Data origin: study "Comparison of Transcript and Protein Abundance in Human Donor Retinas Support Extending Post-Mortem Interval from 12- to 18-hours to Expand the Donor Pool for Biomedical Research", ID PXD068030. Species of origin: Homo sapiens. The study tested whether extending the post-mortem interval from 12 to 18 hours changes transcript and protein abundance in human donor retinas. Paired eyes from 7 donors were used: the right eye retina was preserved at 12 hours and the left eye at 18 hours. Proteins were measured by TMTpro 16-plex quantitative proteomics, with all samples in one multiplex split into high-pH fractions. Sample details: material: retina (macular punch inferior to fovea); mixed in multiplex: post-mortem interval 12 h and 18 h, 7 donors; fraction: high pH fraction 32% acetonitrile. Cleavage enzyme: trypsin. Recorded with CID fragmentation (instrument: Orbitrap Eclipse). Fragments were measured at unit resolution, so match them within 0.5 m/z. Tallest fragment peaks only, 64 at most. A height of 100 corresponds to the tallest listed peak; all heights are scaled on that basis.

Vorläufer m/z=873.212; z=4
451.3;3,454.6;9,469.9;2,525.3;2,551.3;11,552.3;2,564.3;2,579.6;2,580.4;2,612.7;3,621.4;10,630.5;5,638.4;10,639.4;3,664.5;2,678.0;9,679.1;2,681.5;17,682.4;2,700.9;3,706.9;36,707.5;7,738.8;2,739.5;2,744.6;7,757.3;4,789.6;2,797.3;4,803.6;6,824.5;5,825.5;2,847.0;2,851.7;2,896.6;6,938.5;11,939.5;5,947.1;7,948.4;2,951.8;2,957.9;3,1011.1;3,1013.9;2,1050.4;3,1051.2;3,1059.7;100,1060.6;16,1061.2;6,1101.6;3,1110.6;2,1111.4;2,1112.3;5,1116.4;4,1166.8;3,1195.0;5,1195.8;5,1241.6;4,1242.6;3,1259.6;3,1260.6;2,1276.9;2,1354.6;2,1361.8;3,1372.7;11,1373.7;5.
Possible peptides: {"[+304.2071]-GYIWNYGTLPQTWEDPHEK[+304.2071]DK[+304.2071]": 0.99}
PTMs: a TMTpro tag on the N-terminus, a TMTpro tag on K19 and a TMTpro tag on K21
Elemental formula: C143[13C]21H240N32[15N]6O45
Explained intensity: 65%
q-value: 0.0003
Protein's organism: Homo sapiens
Residues whose order the peaks leave open: G1-Y2, T12-D15, P16-D20
Fragment assignments:
451.3 → y1 +K[+304.2071]
1361.8 → y6
681.5 → y6^2+
947.1 → y10^2+
1011.1 → y11^2+ +Q
1059.7 → y12^2+ +P
706.9 → y12^3+
1116.4 → y13^2+ +L
1166.8 → y14^2+ +T
1276.9 → y16^2+ +YG
525.3 → b2 +[+304.2071]-GY
638.4 → b3 +I
824.5 → b4 +W
938.5 → b5 +N
1101.6 → b6 +Y
551.3 → b6^2+
1259.6 → b8 +GT
1372.7 → b9 +L
1241.6 → b8-H2O
1354.6 → b9-H2O
621.4 → b3-NH3 or b8-H2O^2+
639.4 → b3 isotope
825.5 → b4 isotope
939.5 → b5 isotope
1260.6 → b8 isotope
1373.7 → b9 isotope